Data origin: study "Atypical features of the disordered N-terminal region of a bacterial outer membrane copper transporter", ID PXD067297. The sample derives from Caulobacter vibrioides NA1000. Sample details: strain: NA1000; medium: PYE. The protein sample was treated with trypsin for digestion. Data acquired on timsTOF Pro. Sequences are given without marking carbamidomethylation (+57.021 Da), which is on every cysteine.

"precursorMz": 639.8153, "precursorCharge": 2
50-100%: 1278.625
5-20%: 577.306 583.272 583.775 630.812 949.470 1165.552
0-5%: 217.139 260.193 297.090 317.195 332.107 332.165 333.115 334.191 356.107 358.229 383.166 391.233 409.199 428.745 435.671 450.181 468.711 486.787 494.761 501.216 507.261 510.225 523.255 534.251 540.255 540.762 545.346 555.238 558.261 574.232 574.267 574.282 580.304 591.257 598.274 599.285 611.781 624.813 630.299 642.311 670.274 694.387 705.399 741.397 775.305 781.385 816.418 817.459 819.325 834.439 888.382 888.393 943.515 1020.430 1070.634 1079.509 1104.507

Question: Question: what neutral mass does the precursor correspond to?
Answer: A neutral mass of 1277.616 Da follows from (m/z − 1.00728) × 2.

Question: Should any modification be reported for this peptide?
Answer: The answer is no.

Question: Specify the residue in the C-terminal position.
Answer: That is lysine (K).

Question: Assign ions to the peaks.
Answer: 260.193 is y2 | 332.107 is int SED | 391.233 is y3 | 501.216 is b9-H2O++ | 510.225 is b9++ | 558.261 is b10-NH3++ | 574.232 is b5 | 574.267 is y10-H2O++ | 577.306 is y5 | 583.272 is y10++ | 583.775 is y10++ isotope | 630.812 is parent-H2O++ | 705.399 is y6 | 816.418 is y7-H2O | 834.439 is y7 | 888.393 is b8 | 949.470 is y8 | 1165.552 is y10 | 1278.625 is parent

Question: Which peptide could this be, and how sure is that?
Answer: ISEDEKADMLK (0.99)

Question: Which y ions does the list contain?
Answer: y2, y3, y5, y6, y7, y8 and y10.

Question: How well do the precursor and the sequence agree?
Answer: The computed m/z is 639.8159; the error is therefore -1.0 ppm.

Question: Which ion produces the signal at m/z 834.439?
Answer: What appears at m/z 834.439 is y7, namely the last 7 residues (EKADMLK), charge 1+.

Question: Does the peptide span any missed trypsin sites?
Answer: 1 in total, after K6.